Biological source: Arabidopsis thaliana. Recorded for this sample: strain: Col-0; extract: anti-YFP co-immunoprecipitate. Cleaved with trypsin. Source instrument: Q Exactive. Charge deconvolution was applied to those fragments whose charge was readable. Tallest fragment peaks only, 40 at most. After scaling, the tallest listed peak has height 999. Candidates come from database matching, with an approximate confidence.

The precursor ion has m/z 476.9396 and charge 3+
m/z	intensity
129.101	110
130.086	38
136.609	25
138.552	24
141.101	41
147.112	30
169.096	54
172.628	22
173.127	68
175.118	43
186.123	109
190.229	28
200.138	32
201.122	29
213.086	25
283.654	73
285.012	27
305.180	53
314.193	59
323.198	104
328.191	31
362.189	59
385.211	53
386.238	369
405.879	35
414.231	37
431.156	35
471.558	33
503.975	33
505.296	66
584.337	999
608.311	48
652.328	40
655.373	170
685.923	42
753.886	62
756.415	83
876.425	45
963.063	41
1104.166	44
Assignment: KKSETVTAPTPAAK - good, 90%
Monoisotopic mass: 1427.7984 Da
Bond coverage: 6 of 13
Order taken from the database: S3-V6, P9-T10, P11-A13
Peak labels:
- b2++, 129.101
- y1-NH3, 130.086
- internal-AP-CO, 141.101
- y1, 147.112
- internal-AP, 169.096
- y2-H2O, 200.138
- y2-NH3, 201.122
- y7++, 328.191
- y4, 386.238
- b8-H2O++, 414.231
- y6, 584.337
- y7, 655.373
- y8, 756.415